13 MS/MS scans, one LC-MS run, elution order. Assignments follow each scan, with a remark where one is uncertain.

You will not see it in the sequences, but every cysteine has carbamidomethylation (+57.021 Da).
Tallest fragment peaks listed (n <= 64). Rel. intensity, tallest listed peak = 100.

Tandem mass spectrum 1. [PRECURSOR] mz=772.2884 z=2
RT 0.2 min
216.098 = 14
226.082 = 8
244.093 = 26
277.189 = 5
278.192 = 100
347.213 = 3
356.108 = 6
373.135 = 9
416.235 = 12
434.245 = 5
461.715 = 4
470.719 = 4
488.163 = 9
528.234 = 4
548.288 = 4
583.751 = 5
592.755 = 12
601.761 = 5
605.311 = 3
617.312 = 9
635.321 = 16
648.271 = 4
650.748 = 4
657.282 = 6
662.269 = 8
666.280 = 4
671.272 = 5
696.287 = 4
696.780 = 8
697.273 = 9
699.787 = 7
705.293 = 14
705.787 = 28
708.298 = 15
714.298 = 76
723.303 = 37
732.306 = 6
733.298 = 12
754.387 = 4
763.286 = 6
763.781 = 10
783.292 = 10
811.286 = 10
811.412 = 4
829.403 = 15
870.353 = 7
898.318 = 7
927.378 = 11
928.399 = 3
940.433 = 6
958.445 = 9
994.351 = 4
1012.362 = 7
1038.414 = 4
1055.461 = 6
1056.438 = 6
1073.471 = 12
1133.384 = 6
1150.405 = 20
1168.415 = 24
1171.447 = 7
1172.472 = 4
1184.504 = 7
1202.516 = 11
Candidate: NEEDEGHSNSS(ph)PR(+6) (90%)
Monoisotopic mass: 1542.5679 Da
Precursor error: -3.7 ppm
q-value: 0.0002
From protein: Heterogeneous nuclear ribonucleoprotein D0 (HNRNPD, Q14103)
Residues: 73-85
Species: Homo sapiens
Peak labels:
- y_2, 278.192
- p-H3PO4++, 723.303
- b_2, 244.093
- b_11-H3PO4, 1168.415
- y_6-H3PO4, 635.321
- y_8-H3PO4, 829.403
- a_2, 216.098
- y_10-H3PO4, 1073.471
- y_6, 733.298
- y_11-H3PO4, 1202.516
- y_8, 927.378
- p-NH3++, 763.781
- b_7, 811.286
- a_7, 783.292
- y_9-H3PO4, 958.445
- b_3, 373.135
- b_4, 488.163
- b_2-H2O, 226.082
- b_9, 1012.362
- b_8, 898.318
- y_7, 870.353
- y_10, 1171.447
- p-H2O++, 763.286
- b_3-NH3, 356.108
- y_11-H3PO4++, 601.761
- y_4-H3PO4, 434.245
- y_5-H3PO4, 548.288
- y_9-H2O, 1038.414
- y_11++, 650.748
- b_9-H2O, 994.351
- y_12-H3PO4++, 666.280
- y_3-H3PO4, 347.213

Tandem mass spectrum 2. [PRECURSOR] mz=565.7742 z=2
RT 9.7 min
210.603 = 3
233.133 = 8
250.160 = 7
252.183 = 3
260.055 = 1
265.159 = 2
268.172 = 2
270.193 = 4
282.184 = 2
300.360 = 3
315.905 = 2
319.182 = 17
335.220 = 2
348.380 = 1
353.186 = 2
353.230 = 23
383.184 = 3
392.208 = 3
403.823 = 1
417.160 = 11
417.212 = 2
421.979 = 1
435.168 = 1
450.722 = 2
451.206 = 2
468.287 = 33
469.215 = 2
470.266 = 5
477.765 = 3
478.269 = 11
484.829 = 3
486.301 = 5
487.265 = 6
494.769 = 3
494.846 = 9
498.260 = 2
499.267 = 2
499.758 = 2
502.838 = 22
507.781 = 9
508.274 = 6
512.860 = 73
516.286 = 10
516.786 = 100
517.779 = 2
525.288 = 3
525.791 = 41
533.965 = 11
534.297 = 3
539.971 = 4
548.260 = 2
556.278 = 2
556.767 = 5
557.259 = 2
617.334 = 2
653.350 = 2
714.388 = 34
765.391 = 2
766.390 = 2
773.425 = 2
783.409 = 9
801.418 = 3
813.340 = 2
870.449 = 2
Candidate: SR(+6)S(ph)PFSTTR(+6) (99%)
Monoisotopic mass: 1129.5320 Da
Precursor error: +1.6 ppm
From protein: E3 ubiquitin-protein ligase Praja-1 (PJA1, Q8NG27)
Residues: 68-76
Species: Homo sapiens
Peak labels:
- p-H3PO4++, 516.786
- y_6, 714.388
- b_3-H3PO4, 319.182
- b_3, 417.160
- y_7-H3PO4, 783.409
- b_2-NH3, 233.133
- b_2, 250.160
- p-H2O++, 556.767
- y_4, 470.266
- y_7-H3PO4++, 392.208
- y_2-NH3, 265.159
- p-NH3++, 557.259
- y_5, 617.334
- y_2, 282.184

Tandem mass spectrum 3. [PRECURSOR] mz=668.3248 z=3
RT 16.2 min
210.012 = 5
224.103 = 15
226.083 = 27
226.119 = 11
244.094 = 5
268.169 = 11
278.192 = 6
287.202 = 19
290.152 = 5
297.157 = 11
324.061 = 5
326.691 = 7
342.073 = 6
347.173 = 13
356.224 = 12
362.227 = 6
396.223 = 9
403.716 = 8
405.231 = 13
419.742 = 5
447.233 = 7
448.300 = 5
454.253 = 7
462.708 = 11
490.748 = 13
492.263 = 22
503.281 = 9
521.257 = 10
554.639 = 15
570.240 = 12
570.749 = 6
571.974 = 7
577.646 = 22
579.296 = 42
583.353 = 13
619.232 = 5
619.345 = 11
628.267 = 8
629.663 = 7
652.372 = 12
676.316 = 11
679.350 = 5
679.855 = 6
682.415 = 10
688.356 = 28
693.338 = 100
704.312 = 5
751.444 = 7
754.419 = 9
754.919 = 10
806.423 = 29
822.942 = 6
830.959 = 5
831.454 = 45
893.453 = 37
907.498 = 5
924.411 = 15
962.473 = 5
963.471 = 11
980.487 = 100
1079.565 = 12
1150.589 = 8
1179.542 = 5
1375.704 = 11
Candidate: SSS(ph)PGK(+4)PQAVSSLNSSHSR(+6) (75%) / SS(ph)SPGK(+4)PQAVSSLNSSHSR(+6) (10%) / S(ph)SSPGK(+4)PQAVSSLNSSHSR(+6) (10%)
Too few site-determining ions to place the modification firmly.
From protein: AF4/FMR2 family member 4 (AFF4, Q9UHB7)
Residues: 178-196
Species: Homo sapiens
Peak labels (best match):
- y_9, 980.487
- y_6, 693.338
- y_16++, 831.454
- y_5, 579.296
- y_8, 893.453
- y_7, 806.423
- y_13++, 688.356
- y_4, 492.263
- int. PGK(+4), 287.202
- b_9, 924.411
- y_16+++, 554.639
- y_3, 405.231
- y_9++, 490.748
- int. PGK(+4)PQA, 583.353
- y_6++, 347.173
- y_10, 1079.565
- y_13, 1375.704
- int. PQ, 226.119
- int. PQA, 297.157
- b_9++, 462.708
- y_2, 268.169
- y_6-NH3, 676.316
- y_9-NH3, 963.471
- y_14++ iso1, 754.919
- int. PQAV, 396.223
- y_14++, 754.419
- y_7++, 403.716
- y_11, 1150.589
- b_6, 628.267
- y_8++, 447.233
- b_3, 342.073
- y_16-NH3++, 822.942
- y_13-H2O++ iso1, 679.855
- y_5++, 290.152
- y_9-H2O, 962.473
- b_3-H3PO4, 244.094
- b_12-H2O, 1179.542
- b_3-H2O, 324.061
- y_13-H2O++, 679.350

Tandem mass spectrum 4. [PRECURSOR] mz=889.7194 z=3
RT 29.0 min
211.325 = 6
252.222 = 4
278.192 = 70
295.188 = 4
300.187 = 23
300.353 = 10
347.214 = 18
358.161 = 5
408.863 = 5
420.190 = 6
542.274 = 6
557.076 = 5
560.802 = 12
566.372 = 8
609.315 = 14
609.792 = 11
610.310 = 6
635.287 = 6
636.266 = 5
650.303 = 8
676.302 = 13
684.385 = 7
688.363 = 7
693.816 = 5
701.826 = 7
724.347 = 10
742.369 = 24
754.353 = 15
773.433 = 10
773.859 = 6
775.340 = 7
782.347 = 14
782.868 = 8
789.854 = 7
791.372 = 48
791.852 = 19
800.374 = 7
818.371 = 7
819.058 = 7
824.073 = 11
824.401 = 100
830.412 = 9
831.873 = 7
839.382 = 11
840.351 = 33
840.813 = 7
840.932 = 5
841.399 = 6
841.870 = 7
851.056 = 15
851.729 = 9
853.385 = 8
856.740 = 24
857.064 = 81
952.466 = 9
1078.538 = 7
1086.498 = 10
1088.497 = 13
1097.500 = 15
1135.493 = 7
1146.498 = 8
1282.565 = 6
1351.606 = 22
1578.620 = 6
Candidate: R(+6)HPPDDDLSQDS(ph)PEQEASK(+4)S(ph)PR(+6) (98%)
Monoisotopic mass: 2666.1351 Da
Precursor error: +0.5 ppm
From protein: Forkhead box protein J2 (FOXJ2, Q9P0K8)
Residues: 153-174
Species: Homo sapiens
Peak labels:
- p-H3PO4+++, 857.064
- y_2, 278.192
- b_2, 300.187
- b_12-H3PO4, 1351.606
- y_3-H3PO4, 347.214
- b_5, 609.315
- b_12-H3PO4++, 676.302
- y_10-H3PO4++, 560.802
- b_7, 839.382
- y_10++, 609.792
- b_6, 724.347
- b_8, 952.466
- b_20-H3PO4++, 1146.498
- y_5-H3PO4, 566.372
- b_15-H3PO4++, 853.385
- y_12-H3PO4++, 701.826
- y_20-H3PO4++, 1135.493
- b_11, 1282.565
- b_7++, 420.190

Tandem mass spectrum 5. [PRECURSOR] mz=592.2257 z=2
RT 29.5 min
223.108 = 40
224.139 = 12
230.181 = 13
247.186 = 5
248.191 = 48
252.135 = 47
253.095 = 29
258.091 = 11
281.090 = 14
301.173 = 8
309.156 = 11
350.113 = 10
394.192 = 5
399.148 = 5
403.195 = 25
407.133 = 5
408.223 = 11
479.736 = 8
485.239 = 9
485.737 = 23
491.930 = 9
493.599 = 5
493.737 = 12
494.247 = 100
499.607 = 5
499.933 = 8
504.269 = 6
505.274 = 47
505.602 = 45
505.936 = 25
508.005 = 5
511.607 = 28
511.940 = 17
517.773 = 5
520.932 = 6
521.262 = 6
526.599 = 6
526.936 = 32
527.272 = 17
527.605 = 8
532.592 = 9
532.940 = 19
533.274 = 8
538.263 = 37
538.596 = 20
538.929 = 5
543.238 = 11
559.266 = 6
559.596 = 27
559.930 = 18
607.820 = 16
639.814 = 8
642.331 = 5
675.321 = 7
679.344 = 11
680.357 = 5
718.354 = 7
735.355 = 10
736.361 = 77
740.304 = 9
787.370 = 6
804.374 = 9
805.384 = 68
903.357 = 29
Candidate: S(ph)LS(ph)GSSPCPK(+4) (98%)
Monoisotopic mass: 1182.4331 Da
Precursor error: +3.2 ppm
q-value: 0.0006
From protein: Serine/arginine repetitive matrix protein 2 (SRRM2, Q9UQ35)
Residues: 778-787
Species: Homo sapiens
Peak labels:
- y_7, 736.361
- y_8-H3PO4, 805.384
- y_2, 248.191
- y_4, 505.274
- a_2, 253.095
- y_8, 903.357
- y_8-H3PO4++, 403.195
- b_2, 281.090
- y_2-H2O, 230.181
- p-H3PO4++, 543.238
- y_3, 408.223
- y_6, 679.344
- b_3-H3PO4, 350.113
- y_7-H2O, 718.354
- b_4-H3PO4, 407.133

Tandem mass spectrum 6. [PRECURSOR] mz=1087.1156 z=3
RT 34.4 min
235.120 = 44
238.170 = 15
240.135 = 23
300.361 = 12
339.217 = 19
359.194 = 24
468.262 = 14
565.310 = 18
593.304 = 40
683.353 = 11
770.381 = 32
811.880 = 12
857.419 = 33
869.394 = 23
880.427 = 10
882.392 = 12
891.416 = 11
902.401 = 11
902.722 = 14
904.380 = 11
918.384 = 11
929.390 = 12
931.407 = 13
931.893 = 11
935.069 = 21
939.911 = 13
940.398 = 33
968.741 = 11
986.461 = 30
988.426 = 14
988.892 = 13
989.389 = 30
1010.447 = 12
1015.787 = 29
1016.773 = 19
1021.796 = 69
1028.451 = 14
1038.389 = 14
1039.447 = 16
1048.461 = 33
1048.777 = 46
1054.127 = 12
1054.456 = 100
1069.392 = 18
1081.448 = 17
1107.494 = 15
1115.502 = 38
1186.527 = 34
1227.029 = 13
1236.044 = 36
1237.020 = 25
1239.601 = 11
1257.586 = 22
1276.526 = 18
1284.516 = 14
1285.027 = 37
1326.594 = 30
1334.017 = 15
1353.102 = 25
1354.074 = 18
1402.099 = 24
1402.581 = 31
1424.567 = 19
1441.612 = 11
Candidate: GSLTPHPAACDK(+4)DGQT(ph)DS(ph)AAEESSSQETSK(+4) (99%)
Monoisotopic mass: 3258.3149 Da
Precursor error: +3.1 ppm
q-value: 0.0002
From protein: Peregrin (BRPF1, P55201)
Residues: 843-872
Species: Homo sapiens
Peak labels:
- p-H3PO4+++, 1054.456
- int. PH, 235.120
- b_6, 593.304
- y_10, 1115.502
- y_24-H3PO4++, 1285.027
- y_11, 1186.527
- y_8, 857.419
- y_7, 770.381
- y_9, 986.461
- y_13-H3PO4, 1326.594
- y_26-H3PO4++, 1402.099
- b_4, 359.194
- b_3-H2O, 240.135
- b_17-H3PO4++, 869.394
- y_12, 1257.586
- y_13, 1424.567
- y_3, 339.217
- a_6, 565.310
- p-NH3+++, 1081.448
- b_11, 1107.494
- y_2, 238.170
- y_24++, 1334.017
- b_19-H3PO4++, 988.426
- y_4, 468.262
- b_16-H3PO4++, 811.880
- b_12, 1239.601
- b_17++, 918.384
- y_14-H3PO4, 1441.612
- y_6, 683.353

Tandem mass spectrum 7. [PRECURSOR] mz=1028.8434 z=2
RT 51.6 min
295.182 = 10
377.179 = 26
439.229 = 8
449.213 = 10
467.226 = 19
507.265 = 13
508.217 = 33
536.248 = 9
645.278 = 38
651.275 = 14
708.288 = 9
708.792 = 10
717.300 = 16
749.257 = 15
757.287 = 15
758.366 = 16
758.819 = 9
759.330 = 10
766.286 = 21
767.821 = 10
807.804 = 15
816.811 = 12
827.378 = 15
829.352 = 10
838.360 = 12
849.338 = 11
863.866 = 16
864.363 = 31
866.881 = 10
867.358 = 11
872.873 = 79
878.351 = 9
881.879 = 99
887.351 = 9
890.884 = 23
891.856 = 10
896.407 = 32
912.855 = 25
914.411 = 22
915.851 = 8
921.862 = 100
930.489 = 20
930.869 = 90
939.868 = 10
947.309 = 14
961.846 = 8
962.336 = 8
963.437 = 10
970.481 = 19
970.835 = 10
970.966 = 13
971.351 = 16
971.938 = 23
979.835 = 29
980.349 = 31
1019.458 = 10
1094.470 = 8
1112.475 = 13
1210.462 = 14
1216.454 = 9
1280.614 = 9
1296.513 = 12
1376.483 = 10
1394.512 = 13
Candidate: DLTHS(ph)DSES(ph)S(ph)LHMSDR (55%) / DLTHS(ph)DS(ph)ESS(ph)LHMSDR (35%) / DLTHS(ph)DS(ph)ES(ph)SLHMSDR (5%)
Too few site-determining ions to place the modification firmly.
From protein: Stromal interaction molecule 1 (STIM1, Q13586)
Residues: 515-530
Species: Homo sapiens
Peak labels (best match):
- y_5, 645.278
- y_4, 508.217
- y_3, 377.179
- b_4, 467.226
- y_6, 758.366
- y_7-H3PO4, 827.378
- b_6, 749.257
- y_10-H3PO4, 1210.462
- b_8-H2O, 947.309
- b_6-H3PO4, 651.275
- b_8-H3PO4, 867.358
- b_4-H2O, 449.213
- b_5-H3PO4, 536.248
- y_15-H2O++, 962.336
- a_4, 439.229

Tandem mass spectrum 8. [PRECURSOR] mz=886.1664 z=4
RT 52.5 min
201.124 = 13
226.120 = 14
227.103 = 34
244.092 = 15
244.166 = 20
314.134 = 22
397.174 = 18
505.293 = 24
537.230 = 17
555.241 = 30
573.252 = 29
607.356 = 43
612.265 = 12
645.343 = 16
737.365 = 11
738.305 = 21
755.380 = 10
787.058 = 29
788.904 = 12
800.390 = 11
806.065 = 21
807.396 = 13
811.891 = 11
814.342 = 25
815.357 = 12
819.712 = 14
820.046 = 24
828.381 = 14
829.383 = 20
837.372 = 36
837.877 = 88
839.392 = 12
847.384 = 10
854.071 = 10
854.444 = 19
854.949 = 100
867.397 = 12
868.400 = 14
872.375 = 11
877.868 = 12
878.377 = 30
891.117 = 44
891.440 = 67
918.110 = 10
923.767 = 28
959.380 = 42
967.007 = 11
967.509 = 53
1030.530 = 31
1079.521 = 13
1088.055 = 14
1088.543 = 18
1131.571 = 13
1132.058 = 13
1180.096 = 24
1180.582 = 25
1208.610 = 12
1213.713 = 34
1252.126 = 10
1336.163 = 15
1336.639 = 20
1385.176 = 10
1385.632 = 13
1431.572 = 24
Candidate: SLPESTSAPASGPSDGS(ph)PQPCTHPPGPVK(+4)EPQEK(+4) (90%)
Monoisotopic mass: 3540.6320 Da
Precursor error: +1.3 ppm
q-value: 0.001
From protein: NF-kappa-B inhibitor epsilon (NFKBIE, O00221)
Residues: 167-200
Species: Homo sapiens
Peak labels:
- y_15++, 854.949
- y_17++, 967.509
- y_11++, 607.356
- y_11, 1213.713
- y_19-H3PO4++, 1030.530
- int. PESTSA, 573.252
- y_26+++, 923.767
- y_22-H3PO4++, 1180.096
- y_4, 505.293
- y_22+++ iso1, 820.046
- int. PES, 314.134
- y_17+++, 645.343
- y_26-H3PO4++, 1336.163
- y_20-H3PO4++, 1088.055
- y_22+++, 819.712
- b_2, 201.124
- y_21-H3PO4++, 1131.571
- y_19++, 1079.521
- y_23-H3PO4++, 1208.610
- y_24-H3PO4++, 1252.126

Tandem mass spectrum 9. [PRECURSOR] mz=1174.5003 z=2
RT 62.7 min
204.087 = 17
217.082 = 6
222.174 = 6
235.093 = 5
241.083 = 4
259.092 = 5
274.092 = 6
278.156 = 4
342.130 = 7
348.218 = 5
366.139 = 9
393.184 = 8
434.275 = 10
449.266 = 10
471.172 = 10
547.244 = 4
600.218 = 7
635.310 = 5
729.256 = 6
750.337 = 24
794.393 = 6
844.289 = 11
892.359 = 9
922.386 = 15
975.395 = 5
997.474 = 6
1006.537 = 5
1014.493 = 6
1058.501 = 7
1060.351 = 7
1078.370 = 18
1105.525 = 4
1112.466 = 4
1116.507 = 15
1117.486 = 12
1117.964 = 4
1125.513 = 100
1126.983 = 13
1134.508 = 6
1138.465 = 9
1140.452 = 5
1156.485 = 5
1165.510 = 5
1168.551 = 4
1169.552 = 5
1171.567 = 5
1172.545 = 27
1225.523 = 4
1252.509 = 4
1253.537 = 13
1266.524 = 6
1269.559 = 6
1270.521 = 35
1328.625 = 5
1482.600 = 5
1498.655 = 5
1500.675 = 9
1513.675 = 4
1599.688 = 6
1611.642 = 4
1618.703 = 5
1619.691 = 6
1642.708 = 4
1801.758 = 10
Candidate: R(+6)DDIEDGDSMISSATSDTGS(ph)AK(+4) (85%) / R(+6)DDIEDGDSMISSATSDT(ph)GSAK(+4) (10%)
Too few site-determining ions to place the modification firmly.
Monoisotopic mass: 2346.9768 Da
Precursor error: +3.9 ppm
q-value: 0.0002
From protein: Protein polybromo-1 (PBRM1, Q86U86)
Residues: 490-511
Species: Homo sapiens
Peak labels (best match):
- p-H3PO4++, 1125.513
- b_6, 750.337
- b_8, 922.386
- b_11, 1253.537
- y_5-H3PO4, 449.266
- b_17, 1801.758
- y_16-H3PO4, 1500.675
- b_17-H2O++, 892.359
- b_3, 393.184
- y_11-H3PO4, 997.474
- int. DT, 217.082
- y_2, 222.174
- b_15, 1599.688
- b_10, 1140.452
- y_14-H3PO4, 1328.625
- p-H2O++, 1165.510
- b_14, 1498.655
- b_5, 635.310
- y_4-H3PO4, 348.218
- b_2, 278.156
- a_10, 1112.466
- y_5, 547.244

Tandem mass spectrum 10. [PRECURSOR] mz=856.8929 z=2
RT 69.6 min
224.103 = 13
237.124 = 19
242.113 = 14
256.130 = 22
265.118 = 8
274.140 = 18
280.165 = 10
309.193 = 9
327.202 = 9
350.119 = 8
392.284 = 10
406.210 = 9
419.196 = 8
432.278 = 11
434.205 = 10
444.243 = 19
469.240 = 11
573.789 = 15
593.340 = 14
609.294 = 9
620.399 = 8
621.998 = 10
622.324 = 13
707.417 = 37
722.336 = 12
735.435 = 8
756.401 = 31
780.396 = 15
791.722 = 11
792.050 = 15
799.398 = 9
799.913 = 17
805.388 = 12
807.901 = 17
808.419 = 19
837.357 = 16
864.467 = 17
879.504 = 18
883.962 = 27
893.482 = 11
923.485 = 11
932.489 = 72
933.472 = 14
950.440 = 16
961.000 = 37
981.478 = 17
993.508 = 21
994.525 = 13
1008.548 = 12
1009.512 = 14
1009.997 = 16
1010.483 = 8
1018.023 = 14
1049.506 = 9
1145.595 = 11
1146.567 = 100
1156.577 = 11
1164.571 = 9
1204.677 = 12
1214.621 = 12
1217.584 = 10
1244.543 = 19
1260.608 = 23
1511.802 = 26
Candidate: GPSLNPVLDYDHGS(ph)R(+6) (99%)
Monoisotopic mass: 1711.7662 Da
Precursor error: +2.9 ppm
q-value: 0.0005
From protein: Matrin-3 (MATR3, P43243)
Residues: 193-207
Species: Homo sapiens
Peak labels:
- y_10-H3PO4, 1146.567
- y_11-H3PO4, 1260.608
- y_4-H3PO4, 444.243
- y_10, 1244.543
- p-H3PO4++, 807.901
- y_7-H3PO4, 837.357
- y_8-H3PO4, 950.440
- y_10-H3PO4++, 573.789
- b_3, 242.113
- b_3-H2O, 224.103
- y_6-H3PO4, 722.336
- b_5, 469.240
- b_9, 893.482
- y_9-H3PO4, 1049.506

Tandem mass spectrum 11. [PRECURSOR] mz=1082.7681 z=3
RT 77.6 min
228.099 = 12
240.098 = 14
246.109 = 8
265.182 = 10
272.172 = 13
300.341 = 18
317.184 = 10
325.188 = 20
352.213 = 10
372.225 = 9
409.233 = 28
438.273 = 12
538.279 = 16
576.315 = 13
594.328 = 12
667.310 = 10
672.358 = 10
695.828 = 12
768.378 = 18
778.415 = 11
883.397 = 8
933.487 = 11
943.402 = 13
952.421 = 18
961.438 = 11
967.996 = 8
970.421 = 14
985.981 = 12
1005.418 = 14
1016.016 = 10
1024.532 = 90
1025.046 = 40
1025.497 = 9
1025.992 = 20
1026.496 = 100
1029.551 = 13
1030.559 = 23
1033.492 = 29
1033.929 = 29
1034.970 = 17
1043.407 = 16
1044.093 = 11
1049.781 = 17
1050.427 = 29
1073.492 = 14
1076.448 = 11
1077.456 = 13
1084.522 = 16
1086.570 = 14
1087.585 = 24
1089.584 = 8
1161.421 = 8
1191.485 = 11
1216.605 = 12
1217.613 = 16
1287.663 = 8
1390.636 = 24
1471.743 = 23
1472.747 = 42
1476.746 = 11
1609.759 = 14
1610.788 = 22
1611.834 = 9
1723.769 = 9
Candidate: STGVS(ph)FWTQDSDENEQEQQSDTEEGSNK(+4) (35%) / STGVSFWTQDSDENEQEQQS(ph)DTEEGSNK(+4) (30%) / S(ph)TGVSFWTQDSDENEQEQQSDTEEGSNK(+4) (10%) / STGVSFWT(ph)QDSDENEQEQQSDTEEGSNK(+4) (10%)
Too few site-determining ions to place the modification firmly.
Peak labels (best match):
- y_4, 409.233
- y_9-H2O, 952.421
- y_7, 768.378
- y_5, 538.279
- y_9, 970.421
- b_3-H2O, 228.099
- y_2, 265.182
- y_6, 667.310
- y_3, 352.213
- y_8, 883.397
- b_3, 246.109

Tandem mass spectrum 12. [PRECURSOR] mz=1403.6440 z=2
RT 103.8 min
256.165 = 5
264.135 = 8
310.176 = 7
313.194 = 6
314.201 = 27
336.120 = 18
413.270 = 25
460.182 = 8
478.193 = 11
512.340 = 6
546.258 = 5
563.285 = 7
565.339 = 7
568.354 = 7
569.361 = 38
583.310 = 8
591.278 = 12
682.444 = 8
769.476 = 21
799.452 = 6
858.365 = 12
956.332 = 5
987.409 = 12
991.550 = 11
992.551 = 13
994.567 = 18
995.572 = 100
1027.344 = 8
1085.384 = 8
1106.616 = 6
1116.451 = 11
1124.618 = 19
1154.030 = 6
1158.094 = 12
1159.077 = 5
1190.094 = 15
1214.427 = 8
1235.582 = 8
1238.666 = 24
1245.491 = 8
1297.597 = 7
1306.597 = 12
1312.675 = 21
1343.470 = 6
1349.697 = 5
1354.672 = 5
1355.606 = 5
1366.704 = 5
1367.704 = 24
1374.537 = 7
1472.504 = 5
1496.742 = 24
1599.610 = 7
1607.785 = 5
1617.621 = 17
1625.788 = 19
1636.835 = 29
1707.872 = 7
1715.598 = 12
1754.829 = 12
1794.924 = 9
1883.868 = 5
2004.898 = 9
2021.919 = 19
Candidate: YPS(ph)PPM(ox)GSVSAPNLPTAEDNLEYVR(+6) (55%)
Peak labels:
- y_14, 1636.835
- y_11, 1312.675
- y_22++, 1190.094
- y_22-CH4SO++, 1158.094
- y_16, 1794.924
- y_15, 1707.872
- y_6, 799.452
- p-H3PO4++, 1354.672

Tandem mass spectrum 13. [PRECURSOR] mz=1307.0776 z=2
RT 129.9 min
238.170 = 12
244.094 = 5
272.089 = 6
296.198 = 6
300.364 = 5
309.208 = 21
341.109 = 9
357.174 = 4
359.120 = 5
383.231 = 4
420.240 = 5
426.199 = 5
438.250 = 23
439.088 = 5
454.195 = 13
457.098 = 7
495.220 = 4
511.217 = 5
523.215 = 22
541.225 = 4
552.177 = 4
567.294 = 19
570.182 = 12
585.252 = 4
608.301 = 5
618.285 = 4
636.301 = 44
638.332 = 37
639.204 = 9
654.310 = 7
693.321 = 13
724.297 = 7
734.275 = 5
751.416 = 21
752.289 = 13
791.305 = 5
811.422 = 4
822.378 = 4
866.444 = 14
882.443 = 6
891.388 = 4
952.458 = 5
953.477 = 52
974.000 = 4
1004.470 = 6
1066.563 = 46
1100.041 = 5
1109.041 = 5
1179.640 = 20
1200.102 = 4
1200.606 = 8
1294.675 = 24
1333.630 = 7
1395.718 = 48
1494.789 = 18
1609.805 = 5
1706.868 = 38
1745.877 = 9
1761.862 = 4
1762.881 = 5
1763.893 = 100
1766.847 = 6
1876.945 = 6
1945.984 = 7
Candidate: LS(ph)SSDS(ph)IGPDVTDILSDIAEEASK(+4) (55%) / LSS(ph)SDS(ph)IGPDVTDILSDIAEEASK(+4) (30%) / LSSS(ph)DS(ph)IGPDVTDILSDIAEEASK(+4) (10%)
Too few site-determining ions to place the modification firmly.
From protein: Mediator of RNA polymerase II transcription subunit 1 (MED1, Q15648)
Residues: 769-792
Species: Homo sapiens
Peak labels (best match):
- y_17, 1763.893
- y_9, 953.477
- y_13, 1395.718
- y_10, 1066.563
- y_16, 1706.868
- y_6, 638.332
- y_12, 1294.675
- y_4, 438.250
- y_7, 751.416
- y_3, 309.208
- y_11, 1179.640
- y_5, 567.294
- y_14, 1494.789
- y_8, 866.444
- b_7-H3PO4, 752.289
- y_2, 238.170
- b_5, 570.182
- b_6-H3PO4, 639.204
- y_17-H2O, 1745.877
- int. S(ph)SSD, 457.098
- y_19-H3PO4, 1945.984
- y_17++, 882.443
- y_15, 1609.805
- y_4-H2O, 420.240
- b_4-H3PO4, 357.174
- b_5-H2O, 552.177

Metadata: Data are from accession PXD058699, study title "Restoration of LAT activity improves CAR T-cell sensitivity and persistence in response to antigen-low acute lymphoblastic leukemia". Taxon: Homo sapiens. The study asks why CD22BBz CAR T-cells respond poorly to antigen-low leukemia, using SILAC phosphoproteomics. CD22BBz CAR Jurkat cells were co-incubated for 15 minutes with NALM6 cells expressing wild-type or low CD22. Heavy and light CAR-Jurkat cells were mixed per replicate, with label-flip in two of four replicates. Recorded for this sample: strain: Jurkat (CD22BBz CAR clone) co-incubated with NALM6; material: cells; time: 15 min co-incubation; extract: phosphopeptides (TiO2 and Fe-NTA enrichment); fraction: high pH fraction 6. Peptides were generated by digestion with trypsin. Mass spectrometer: Q Exactive HF-X. Fragmentation method: HCD.